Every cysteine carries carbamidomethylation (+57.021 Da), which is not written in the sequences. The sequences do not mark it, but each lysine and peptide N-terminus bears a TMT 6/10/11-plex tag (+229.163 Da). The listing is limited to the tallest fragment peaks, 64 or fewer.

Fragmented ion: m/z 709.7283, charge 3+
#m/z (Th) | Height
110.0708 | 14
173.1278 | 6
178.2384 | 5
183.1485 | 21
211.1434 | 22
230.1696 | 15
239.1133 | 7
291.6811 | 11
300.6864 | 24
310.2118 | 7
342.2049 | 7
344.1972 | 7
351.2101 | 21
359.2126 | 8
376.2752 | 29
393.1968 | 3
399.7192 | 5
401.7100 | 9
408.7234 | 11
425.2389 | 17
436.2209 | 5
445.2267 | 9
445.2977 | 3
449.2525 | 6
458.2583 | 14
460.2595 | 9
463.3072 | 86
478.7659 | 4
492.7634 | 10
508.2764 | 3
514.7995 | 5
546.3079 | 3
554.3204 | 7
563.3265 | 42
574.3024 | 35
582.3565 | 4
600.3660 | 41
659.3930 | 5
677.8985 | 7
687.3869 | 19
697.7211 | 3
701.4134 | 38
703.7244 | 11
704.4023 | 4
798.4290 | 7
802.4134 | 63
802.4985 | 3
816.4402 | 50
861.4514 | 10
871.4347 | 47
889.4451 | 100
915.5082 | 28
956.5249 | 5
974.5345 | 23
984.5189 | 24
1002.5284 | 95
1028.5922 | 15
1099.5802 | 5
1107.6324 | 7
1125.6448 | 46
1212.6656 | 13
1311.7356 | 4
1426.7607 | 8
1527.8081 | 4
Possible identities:
* ETNLDSLPLVDTHSK: firm
Modifications: only the fixed ones
Share of listed intensity explained: 93%
Protein: Vimentin (VIM, A0ABI7YXG4)
Taxon: Felis catus
Stretches of unproven order: none
Peak assignments:
- 889.45: b(6)
- 1002.53: b(7)
- 463.31: y(2)
- 802.41: b(5)
- 816.44: y(5)
- 871.43: b(6)-H2O
- 1125.64: y(8)
- 563.33: y(8)++
- 600.37: y(3)
- 701.41: y(4)
- 574.30: b(3)
- 376.28: y(1)
- 915.51: y(6)
- 984.52: b(7)-H2O
- 300.69: y(3)++
- 974.53: a(7)
- 211.14: internal LP
- 351.21: y(4)++
- 183.15: internal LP-CO
- 687.39: b(4)
- 425.24: internal PLVD
- 230.17: whole tag
- 1028.59: y(7)
- 110.07: imm H
- 458.26: y(6)++
- 1212.67: b(9)
- 291.68: y(3)-H2O++
- 703.72: precursor-H2O+++
- 408.72: y(5)++
- 861.45: a(6)
- 460.26: b(2)
- 1426.76: b(11)
- 359.21: b(1)
- 1107.63: y(8)-H2O
- 342.20: y(4)-H2O++
- 239.11: internal TH
- 554.32: y(8)-H2O++
- 798.43: y(5)-H2O
- 310.21: internal PLV
- 449.25: y(6)-H2O++
- 1099.58: b(8)
- 399.72: y(5)-H2O++
- 659.39: a(4)
- 514.80: y(7)++
- 582.36: y(3)-H2O
- 1527.81: b(12)
- 1311.74: b(10)
- 546.31: a(3)
- 445.30: y(2)-H2O

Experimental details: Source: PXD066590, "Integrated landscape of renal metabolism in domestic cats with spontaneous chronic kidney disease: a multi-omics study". Origin (species): Felis catus. Sample conditions: material: kidney medulla. The peptides come from proteins digested with trypsin. The experiment used Orbitrap Fusion Lumos as its mass spectrometer.